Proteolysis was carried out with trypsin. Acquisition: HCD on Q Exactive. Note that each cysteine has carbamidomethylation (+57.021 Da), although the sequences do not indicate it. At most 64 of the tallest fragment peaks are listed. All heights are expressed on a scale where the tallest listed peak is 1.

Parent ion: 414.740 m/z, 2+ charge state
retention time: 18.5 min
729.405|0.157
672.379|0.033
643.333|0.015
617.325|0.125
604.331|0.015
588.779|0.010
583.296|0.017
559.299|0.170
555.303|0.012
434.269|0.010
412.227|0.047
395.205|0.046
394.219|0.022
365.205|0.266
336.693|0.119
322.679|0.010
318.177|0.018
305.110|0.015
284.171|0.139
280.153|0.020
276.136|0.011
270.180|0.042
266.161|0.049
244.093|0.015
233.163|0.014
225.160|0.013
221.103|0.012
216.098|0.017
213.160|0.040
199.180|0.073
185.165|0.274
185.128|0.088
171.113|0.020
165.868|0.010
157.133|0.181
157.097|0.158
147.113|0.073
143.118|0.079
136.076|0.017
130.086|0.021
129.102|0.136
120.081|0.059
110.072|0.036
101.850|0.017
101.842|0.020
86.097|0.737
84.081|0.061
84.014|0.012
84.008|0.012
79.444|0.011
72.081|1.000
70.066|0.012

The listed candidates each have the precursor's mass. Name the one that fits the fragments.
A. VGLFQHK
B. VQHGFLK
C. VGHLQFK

A

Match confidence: 0.99
Peak assignments:
72.08: immonium V
86.10: immonium L/I
365.21: y6^2
559.30: y4
157.10: b2
729.41: y6
284.17: y2
129.10: a2
336.69: y5^2
143.12: internal GL-CO
147.11: y1
84.08: immonium K-NH3
120.08: immonium F
266.16: y2-H2O
412.23: y3
395.21: y3-NH3
270.18: b3
110.07: immonium H
672.38: y5
394.22: y3-H2O
130.09: y1-NH3
171.11: internal GL
280.15: y4^2
276.14: internal FQ